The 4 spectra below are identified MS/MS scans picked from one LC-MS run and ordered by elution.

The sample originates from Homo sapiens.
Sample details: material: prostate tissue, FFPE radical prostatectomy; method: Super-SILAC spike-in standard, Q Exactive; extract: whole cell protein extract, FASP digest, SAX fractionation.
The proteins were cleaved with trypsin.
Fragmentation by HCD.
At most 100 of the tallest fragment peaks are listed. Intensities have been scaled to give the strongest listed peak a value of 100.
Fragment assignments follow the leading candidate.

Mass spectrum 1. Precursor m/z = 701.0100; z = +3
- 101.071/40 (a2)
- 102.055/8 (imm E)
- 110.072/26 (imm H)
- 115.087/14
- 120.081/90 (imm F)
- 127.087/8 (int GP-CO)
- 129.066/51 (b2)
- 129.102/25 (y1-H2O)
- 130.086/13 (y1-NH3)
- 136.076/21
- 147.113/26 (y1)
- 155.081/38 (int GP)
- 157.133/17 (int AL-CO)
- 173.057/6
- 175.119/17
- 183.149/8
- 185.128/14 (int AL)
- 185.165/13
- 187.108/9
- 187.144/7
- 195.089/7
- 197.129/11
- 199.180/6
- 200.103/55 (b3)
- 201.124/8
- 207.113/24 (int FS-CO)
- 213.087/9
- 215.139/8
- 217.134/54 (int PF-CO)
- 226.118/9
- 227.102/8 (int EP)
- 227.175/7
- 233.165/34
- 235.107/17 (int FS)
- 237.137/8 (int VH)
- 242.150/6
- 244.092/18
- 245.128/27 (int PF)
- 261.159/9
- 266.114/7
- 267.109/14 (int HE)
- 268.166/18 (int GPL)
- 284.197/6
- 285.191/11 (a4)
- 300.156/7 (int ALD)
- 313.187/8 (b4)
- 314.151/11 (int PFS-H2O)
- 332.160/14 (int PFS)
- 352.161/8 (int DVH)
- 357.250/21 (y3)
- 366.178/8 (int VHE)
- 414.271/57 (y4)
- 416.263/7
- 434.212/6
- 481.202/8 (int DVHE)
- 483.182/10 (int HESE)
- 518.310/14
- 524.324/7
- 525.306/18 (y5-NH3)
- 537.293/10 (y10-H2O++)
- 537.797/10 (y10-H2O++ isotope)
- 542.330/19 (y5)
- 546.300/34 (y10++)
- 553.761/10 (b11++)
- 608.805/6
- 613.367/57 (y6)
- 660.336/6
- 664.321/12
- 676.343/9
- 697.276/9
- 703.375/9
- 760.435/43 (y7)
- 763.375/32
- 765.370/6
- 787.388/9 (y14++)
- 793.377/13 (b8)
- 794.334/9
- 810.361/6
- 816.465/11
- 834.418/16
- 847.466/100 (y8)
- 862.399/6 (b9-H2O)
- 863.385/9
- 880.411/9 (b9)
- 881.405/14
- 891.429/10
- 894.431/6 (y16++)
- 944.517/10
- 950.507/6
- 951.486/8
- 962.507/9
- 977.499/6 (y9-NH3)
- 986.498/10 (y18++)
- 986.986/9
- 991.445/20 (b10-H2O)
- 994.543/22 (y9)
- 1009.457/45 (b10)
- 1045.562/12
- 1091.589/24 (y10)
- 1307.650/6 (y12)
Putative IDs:
1. GAALDVHESEPFSFAQGPLK via the M+1 peak: fairly high

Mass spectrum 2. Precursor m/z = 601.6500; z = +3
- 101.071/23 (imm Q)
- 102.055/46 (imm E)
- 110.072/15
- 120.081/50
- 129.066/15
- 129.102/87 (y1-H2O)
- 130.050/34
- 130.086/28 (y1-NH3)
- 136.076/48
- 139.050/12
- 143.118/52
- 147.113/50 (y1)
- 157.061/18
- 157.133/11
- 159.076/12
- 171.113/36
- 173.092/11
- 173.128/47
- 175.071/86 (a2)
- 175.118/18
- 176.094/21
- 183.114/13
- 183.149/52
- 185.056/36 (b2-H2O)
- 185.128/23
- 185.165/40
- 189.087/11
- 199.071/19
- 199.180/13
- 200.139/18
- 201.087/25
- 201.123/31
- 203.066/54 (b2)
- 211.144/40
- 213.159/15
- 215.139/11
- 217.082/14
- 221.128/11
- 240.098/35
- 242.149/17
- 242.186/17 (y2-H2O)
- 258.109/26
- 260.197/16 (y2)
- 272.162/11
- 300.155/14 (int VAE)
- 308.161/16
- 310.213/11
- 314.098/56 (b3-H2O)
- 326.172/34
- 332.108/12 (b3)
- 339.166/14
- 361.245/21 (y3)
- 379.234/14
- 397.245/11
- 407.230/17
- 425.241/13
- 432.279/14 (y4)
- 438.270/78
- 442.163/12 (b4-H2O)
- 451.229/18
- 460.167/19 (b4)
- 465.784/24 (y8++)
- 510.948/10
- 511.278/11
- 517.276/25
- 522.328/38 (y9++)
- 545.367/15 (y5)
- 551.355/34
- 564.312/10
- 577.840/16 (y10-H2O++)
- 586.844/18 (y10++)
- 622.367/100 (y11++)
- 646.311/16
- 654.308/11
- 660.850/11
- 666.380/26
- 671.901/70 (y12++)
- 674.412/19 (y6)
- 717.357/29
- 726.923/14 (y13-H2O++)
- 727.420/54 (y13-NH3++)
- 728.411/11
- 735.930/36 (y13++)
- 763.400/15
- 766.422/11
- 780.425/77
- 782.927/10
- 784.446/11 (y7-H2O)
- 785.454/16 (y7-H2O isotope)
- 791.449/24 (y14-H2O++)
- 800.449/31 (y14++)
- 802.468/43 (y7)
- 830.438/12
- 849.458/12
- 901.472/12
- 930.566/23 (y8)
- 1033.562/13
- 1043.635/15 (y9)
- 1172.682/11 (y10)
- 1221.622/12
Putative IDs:
1. DSEQVAELKQELATLK via the M+1 peak: fairly high

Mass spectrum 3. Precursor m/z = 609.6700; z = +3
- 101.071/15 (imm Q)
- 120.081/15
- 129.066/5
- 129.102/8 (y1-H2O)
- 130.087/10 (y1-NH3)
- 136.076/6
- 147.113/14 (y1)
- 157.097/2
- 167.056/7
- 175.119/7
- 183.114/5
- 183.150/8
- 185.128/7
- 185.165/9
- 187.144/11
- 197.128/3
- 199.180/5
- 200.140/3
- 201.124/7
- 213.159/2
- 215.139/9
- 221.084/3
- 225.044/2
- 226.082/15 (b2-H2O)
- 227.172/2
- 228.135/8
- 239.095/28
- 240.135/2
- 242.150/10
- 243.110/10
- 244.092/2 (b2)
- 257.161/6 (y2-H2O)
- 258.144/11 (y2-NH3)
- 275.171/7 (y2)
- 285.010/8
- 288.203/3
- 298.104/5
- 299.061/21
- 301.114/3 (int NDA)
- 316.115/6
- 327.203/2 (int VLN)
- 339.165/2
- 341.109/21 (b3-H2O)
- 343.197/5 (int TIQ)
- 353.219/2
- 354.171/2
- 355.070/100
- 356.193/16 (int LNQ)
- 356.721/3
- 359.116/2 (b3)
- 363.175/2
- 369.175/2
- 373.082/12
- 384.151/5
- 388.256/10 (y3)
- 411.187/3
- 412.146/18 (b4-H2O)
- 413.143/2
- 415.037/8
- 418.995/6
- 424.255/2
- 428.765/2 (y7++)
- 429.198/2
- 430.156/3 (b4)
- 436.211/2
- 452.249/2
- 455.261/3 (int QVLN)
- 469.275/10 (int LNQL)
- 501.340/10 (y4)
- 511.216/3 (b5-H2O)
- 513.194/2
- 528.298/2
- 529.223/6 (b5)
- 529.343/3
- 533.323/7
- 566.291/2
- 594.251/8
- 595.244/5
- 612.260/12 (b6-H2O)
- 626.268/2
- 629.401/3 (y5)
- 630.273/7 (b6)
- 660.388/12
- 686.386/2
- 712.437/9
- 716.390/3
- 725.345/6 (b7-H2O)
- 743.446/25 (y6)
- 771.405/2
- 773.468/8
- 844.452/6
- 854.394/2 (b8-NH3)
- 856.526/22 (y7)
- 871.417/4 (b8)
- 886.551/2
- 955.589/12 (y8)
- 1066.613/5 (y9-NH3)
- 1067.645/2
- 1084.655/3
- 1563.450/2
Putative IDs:
1. ENDAVTIQVLNQLIQK via the M+1 peak: fairly high

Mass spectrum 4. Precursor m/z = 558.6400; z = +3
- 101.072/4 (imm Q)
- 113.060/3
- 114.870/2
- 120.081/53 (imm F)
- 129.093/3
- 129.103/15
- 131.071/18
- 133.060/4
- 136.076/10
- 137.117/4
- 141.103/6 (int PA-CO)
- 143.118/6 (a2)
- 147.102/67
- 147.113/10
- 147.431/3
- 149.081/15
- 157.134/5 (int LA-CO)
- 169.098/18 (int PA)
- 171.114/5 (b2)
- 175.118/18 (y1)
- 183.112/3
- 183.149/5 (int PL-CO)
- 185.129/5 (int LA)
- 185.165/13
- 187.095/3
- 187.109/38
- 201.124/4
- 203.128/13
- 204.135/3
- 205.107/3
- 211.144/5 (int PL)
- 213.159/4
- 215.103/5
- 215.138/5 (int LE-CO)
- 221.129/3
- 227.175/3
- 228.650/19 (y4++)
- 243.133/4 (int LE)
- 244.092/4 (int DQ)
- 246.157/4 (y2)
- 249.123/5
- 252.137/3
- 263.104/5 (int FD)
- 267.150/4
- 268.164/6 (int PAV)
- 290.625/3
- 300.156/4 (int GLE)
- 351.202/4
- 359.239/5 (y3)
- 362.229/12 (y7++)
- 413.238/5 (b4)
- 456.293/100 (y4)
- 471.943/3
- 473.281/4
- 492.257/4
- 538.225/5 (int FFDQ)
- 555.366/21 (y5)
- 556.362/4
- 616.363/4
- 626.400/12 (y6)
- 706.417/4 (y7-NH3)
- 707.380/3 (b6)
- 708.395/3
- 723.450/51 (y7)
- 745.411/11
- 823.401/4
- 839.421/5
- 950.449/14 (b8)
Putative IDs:
1. LGLEFFDQPAVPLAR via the M+1 peak: fairly high